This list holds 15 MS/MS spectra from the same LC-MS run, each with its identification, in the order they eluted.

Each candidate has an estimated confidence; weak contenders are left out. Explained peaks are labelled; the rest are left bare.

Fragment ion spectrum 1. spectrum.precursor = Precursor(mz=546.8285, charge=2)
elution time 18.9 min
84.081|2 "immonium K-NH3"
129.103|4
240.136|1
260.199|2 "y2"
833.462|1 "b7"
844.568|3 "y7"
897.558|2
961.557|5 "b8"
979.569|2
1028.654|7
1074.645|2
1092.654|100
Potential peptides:
* TM(ox)TKKVQKL (prob. 0.90)
PTMs: oxidation on M2
Formula: C47H89N13O14S

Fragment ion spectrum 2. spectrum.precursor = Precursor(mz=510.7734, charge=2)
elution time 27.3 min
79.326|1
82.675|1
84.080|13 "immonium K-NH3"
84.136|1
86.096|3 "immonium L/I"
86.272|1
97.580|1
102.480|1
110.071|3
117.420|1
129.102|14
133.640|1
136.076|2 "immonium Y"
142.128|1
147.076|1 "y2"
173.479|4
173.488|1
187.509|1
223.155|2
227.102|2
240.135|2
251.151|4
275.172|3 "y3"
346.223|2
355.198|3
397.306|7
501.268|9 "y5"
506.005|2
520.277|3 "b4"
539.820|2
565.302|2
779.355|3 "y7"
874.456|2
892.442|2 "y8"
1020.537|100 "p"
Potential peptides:
* KLYDPEKGA (prob. 0.90)
PTMs: none
Formula: C46H73N11O15

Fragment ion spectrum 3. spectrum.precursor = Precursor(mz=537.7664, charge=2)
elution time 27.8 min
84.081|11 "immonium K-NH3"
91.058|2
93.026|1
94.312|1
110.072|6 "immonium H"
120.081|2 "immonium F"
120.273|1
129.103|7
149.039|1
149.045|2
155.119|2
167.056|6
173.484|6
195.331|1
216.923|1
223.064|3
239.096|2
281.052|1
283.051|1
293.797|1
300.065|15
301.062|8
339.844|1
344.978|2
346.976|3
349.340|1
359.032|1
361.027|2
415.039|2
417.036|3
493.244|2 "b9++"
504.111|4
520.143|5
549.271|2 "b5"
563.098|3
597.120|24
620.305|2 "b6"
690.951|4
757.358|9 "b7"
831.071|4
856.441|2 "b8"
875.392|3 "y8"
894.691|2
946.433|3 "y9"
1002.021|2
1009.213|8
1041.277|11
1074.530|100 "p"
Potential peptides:
* KAFSDAHVEA (prob. 0.90)
PTMs: none
Formula: C47H71N13O16

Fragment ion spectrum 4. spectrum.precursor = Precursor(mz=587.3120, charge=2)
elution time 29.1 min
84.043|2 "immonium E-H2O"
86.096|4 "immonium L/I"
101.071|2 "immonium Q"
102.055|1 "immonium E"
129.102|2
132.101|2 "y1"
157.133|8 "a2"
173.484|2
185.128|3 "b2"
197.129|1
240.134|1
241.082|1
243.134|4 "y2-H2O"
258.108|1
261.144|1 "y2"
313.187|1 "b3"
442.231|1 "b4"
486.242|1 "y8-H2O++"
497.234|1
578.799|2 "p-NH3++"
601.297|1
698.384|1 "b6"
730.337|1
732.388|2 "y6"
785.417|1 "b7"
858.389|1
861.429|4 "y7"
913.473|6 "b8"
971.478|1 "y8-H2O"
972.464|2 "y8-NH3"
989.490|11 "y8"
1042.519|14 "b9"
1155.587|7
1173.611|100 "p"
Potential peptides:
* ALQEKQSQEL (prob. 0.99)
PTMs: none
Formula: C49H84N14O19

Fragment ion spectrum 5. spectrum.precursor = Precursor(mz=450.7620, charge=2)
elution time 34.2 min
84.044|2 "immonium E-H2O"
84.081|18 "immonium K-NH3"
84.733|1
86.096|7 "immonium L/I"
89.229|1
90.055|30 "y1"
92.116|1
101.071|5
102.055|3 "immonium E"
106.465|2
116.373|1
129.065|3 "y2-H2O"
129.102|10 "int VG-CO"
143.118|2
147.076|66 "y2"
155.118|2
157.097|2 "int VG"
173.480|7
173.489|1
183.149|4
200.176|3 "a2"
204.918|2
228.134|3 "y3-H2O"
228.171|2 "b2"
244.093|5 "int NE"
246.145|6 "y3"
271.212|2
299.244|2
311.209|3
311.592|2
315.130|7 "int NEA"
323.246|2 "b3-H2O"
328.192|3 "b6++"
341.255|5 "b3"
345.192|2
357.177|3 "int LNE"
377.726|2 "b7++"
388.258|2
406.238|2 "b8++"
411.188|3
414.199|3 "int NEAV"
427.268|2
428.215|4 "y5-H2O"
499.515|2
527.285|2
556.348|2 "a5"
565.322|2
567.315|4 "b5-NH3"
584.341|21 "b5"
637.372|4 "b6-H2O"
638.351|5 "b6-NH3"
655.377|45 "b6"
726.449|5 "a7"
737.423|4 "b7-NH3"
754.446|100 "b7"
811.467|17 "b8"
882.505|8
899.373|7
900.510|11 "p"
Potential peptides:
* KVLNEAVGA (prob. 0.99)
PTMs: none
Formula: C39H69N11O13

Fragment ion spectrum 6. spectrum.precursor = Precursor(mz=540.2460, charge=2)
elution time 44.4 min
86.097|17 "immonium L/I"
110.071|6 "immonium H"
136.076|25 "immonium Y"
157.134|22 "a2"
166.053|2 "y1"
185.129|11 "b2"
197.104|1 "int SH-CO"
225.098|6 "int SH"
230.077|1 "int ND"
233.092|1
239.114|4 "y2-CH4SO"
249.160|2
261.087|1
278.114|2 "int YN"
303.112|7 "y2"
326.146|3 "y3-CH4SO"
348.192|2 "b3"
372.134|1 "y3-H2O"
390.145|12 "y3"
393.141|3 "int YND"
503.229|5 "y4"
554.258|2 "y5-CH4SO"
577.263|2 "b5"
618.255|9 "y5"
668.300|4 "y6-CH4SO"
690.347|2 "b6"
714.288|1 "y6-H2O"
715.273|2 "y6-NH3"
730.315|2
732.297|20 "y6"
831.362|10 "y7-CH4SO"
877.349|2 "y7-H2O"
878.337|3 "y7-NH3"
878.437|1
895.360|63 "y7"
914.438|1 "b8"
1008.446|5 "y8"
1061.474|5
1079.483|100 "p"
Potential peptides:
* ALYNDISHM(ox) (prob. 0.99)
PTMs: oxidation on M9
Formula: C46H70N12O16S

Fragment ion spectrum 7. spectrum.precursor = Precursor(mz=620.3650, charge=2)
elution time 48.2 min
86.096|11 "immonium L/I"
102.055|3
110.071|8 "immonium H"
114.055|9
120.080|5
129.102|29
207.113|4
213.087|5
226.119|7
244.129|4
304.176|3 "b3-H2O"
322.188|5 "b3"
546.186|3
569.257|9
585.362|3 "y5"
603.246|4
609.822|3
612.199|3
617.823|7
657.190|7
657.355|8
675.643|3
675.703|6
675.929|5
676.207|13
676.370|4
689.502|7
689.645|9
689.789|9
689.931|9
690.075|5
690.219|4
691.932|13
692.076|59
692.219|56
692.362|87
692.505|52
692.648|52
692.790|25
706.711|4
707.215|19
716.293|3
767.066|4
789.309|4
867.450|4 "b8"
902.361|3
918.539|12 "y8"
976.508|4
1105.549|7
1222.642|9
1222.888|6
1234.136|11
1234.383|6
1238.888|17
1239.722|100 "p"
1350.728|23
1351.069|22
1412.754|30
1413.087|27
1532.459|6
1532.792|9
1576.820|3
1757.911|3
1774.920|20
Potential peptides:
* ALHPVHPDIKL (prob. 0.85)
PTMs: none
Formula: C58H94N16O14

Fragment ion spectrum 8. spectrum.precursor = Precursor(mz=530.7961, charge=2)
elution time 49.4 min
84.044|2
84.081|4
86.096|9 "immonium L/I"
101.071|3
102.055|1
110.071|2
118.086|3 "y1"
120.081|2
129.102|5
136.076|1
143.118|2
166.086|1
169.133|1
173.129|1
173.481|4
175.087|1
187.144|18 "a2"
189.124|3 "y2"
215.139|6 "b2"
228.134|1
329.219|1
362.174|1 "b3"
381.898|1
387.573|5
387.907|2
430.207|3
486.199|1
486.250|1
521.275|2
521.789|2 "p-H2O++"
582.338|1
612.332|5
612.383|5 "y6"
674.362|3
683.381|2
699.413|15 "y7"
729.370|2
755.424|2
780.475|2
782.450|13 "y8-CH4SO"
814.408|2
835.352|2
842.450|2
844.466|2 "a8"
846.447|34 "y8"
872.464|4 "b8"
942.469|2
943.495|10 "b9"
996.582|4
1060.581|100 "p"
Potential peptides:
* TLM(ox)SPRGIAV (prob. 0.99)
PTMs: oxidation on M3
Formula: C45H81N13O14S

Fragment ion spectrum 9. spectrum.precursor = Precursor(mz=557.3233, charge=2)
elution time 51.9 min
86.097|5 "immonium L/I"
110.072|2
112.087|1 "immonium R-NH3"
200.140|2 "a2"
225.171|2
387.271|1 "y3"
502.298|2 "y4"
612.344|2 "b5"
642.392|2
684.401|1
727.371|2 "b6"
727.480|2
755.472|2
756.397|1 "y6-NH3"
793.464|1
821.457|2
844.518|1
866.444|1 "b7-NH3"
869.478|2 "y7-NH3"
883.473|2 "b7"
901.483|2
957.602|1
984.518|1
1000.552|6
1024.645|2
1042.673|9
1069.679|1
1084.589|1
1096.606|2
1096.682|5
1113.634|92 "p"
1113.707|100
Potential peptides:
* NLLRDDRVL (prob. 0.90)
PTMs: none
Formula: C47H84N16O15

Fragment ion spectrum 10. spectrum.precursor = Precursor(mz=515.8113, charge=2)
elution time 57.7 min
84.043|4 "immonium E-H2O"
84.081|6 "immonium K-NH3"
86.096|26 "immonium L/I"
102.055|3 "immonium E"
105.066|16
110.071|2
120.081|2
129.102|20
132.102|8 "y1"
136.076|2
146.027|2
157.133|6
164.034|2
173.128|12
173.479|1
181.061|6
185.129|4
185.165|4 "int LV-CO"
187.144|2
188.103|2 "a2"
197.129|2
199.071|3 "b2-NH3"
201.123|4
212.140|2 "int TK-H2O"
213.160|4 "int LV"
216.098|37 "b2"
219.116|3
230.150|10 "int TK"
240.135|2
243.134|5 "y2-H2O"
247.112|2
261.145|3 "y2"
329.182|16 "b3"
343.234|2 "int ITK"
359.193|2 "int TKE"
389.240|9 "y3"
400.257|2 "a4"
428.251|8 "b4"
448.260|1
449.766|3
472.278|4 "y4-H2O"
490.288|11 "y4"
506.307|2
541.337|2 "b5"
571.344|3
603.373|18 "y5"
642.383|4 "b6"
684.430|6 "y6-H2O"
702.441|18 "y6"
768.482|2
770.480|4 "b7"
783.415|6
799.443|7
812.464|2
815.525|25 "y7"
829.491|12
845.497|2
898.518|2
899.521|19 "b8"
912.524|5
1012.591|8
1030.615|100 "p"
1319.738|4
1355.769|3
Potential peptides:
* SQLVITKEL (prob. 0.99)
PTMs: none
Formula: C46H83N11O15

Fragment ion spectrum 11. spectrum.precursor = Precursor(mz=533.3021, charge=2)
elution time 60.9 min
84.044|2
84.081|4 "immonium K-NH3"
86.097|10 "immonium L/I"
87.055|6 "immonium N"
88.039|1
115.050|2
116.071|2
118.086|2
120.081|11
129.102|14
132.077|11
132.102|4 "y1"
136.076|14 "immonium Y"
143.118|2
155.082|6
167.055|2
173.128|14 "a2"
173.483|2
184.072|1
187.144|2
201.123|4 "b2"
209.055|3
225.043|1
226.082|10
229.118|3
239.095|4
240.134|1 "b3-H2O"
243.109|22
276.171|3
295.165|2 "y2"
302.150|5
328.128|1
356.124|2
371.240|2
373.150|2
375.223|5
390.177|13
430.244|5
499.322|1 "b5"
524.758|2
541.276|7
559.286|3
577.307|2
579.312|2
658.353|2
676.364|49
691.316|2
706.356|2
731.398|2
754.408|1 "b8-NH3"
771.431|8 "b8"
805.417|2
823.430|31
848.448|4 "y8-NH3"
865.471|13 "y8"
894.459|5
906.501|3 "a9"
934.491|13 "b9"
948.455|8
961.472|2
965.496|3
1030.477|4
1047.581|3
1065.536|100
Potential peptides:
* SLGKITGNYL (prob. 0.90)
PTMs: none
Formula: C48H80N12O15
Another precursor seems to contribute: NQFPGFKEV, 2+, precursor 533.27. Ions: y1 = 118.086 | b2 = 243.109 | y3 = 375.223 | b3 = 390.177 | y5 = 579.312 | y6 = 676.364 | b6 = 691.316 | y7 = 823.430 | b8 = 948.455

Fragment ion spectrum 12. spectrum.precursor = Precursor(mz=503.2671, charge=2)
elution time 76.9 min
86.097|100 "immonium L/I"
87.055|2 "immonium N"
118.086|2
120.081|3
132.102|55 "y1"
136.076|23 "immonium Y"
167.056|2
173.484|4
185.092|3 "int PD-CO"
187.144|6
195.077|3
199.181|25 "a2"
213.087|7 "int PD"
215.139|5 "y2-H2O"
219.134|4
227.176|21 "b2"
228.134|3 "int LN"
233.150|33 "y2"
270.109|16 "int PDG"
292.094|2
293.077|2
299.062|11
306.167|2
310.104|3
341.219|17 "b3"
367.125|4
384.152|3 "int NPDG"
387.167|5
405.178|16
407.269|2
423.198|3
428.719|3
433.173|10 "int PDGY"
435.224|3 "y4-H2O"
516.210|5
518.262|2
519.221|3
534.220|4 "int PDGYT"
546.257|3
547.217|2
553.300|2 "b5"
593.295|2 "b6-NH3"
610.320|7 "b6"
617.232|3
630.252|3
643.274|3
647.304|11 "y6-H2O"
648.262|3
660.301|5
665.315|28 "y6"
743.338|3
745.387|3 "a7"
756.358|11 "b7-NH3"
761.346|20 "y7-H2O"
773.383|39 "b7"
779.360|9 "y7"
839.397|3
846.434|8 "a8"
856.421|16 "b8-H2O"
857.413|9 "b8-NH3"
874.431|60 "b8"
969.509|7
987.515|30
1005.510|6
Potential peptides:
* ILNPDGYTL (prob. 0.99)
PTMs: none
Formula: C46H72N10O15

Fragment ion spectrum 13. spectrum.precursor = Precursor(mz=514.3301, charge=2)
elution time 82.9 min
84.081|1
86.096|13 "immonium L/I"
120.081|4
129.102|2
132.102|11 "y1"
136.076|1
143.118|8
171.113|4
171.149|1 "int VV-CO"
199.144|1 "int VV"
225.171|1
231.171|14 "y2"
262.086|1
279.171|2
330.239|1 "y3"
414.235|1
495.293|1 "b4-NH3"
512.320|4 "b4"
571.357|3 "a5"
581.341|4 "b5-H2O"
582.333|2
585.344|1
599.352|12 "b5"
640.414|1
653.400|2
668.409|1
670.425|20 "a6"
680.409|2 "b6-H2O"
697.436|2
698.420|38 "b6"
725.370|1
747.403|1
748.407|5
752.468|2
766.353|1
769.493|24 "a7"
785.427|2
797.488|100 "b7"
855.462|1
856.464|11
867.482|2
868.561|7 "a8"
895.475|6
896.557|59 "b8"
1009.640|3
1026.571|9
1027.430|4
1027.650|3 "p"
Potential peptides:
* RLLESVVVL (prob. 0.98)
PTMs: none
Formula: C47H86N12O13

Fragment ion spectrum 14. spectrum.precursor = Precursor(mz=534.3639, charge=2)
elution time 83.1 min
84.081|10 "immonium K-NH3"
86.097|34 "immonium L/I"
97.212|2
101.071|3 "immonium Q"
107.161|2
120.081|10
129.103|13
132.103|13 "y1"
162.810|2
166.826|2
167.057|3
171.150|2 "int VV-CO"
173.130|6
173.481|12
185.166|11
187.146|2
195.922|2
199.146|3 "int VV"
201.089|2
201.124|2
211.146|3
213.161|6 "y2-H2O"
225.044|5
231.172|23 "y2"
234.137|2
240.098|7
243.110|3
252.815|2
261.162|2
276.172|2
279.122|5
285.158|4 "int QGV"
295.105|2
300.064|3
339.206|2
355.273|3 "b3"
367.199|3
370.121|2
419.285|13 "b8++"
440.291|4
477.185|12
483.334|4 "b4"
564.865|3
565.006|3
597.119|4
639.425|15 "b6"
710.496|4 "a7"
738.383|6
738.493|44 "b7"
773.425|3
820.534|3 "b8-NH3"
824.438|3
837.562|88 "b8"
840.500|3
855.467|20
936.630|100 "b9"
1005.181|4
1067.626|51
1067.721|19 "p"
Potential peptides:
* KILQGVVVVL (prob. 0.99)
PTMs: none
Formula: C51H94N12O12

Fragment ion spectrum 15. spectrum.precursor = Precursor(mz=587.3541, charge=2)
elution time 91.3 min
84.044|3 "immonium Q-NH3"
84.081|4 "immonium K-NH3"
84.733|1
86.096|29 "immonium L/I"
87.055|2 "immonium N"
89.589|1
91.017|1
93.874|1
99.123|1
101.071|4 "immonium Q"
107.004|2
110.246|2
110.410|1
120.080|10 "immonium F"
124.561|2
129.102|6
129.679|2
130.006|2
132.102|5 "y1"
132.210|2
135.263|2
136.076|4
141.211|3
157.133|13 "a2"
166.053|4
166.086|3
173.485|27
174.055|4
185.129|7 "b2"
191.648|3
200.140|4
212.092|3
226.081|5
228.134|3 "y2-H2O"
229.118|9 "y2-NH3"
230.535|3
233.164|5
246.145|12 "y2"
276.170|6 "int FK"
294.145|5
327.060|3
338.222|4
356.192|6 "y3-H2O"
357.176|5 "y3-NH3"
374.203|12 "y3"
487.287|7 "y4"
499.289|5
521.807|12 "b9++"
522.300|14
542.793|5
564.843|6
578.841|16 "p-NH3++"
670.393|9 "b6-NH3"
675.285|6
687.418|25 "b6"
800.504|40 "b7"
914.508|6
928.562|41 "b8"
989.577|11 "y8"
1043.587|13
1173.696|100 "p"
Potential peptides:
* ALFKNLIQNL (prob. 0.99)
PTMs: none
Formula: C55H92N14O14

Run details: The sample was taken from Homo sapiens. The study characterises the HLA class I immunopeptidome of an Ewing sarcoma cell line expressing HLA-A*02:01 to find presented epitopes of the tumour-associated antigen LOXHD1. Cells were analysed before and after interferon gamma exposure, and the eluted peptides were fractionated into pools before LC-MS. Recorded for this sample: run type: fraction series; strain: SK-N-MC expressing HLA-A*02:01; material: cells; health: Ewing sarcoma; treatment: untreated; extract: HLA class I peptides (bb7.2 immunoprecipitation); fraction: 1. Peptides analyzed as is, no protease digest. The spectra were recorded on Orbitrap Fusion.